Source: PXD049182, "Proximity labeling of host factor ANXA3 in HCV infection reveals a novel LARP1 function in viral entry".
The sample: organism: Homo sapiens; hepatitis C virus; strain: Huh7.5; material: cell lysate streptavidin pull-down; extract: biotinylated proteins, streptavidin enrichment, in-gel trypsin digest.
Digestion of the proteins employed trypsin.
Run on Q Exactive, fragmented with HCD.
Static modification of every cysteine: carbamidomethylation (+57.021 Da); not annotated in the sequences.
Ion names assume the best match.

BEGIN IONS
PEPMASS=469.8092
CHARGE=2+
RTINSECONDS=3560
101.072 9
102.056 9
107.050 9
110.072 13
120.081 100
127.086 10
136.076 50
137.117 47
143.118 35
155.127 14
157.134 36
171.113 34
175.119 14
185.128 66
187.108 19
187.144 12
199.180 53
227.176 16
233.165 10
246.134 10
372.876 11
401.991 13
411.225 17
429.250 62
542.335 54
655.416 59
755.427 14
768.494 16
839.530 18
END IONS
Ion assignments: y1 +R(+10) at 185.128; y3 +PF at 429.250; y4 +I at 542.335; y5 +I at 655.416; y6 +I at 768.494; y7 +A at 839.530; b2 +VA at 171.113; a2 at 143.118; II-28 internal at 199.180; II internal at 227.176; imm F at 120.081
First choice: VAIIIPFR(+10) - tentative or VAILIPFR(+10) - tentative
Measured neutral mass: 937.604 Da